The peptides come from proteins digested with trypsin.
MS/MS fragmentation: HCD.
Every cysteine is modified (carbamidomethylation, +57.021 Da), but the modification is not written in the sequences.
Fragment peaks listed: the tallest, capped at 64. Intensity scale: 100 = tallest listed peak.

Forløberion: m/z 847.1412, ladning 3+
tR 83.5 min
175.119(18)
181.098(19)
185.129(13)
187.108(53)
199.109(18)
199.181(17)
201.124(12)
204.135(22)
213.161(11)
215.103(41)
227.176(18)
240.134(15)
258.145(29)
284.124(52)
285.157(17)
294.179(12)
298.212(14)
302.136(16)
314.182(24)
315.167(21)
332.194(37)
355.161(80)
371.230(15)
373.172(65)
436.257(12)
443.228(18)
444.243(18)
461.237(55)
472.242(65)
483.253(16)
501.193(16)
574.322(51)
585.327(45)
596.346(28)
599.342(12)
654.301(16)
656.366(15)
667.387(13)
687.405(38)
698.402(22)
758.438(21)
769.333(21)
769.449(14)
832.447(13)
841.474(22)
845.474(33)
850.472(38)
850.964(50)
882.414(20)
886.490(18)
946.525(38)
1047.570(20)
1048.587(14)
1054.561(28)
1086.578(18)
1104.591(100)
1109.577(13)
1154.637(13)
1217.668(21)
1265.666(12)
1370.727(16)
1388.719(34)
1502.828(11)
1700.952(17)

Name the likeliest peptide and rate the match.
DVSAVLLAAPTLGNLGTTSALLEQGK (near certain)

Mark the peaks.
181.098 = int. PT-H2O, 185.129 = int. LA, 187.108 = a_2, 199.109 = int. PT, 199.181 = int. LL-CO, 204.135 = y_2, 213.161 = int. VL, 215.103 = b_2, 227.176 = int. LL, 240.134 = int. AAP, 258.145 = int. VSA, 284.124 = b_3-H2O, 285.157 = int. LGN, 298.212 = int. LLA, 302.136 = b_3, 314.182 = y_3-H2O, 315.167 = y_3-NH3, 332.194 = y_3, 355.161 = b_4-H2O, 371.230 = int. SAVL, 373.172 = b_4, 443.228 = y_4-H2O, 444.243 = a_5, 461.237 = y_4, 472.242 = b_5, 574.322 = y_5, 585.327 = b_6, 687.405 = y_6, 758.438 = y_7, 769.449 = b_8, 845.474 = y_8, 850.472 = y_17++, 946.525 = y_9, 1047.570 = y_10, 1086.578 = y_11-H2O, 1104.591 = y_11, 1154.637 = y_24-NH3++, 1217.668 = y_12, 1370.727 = y_14-H2O

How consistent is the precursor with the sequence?
Theory gives m/z 847.1374; the error is then +4.4 ppm.

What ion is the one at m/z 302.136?
m/z 302.136 is assigned as b_3, that is, the first 3 residues (DVS), charge 1+.

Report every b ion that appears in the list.
b2, b3, b4, b5, b6 and b8.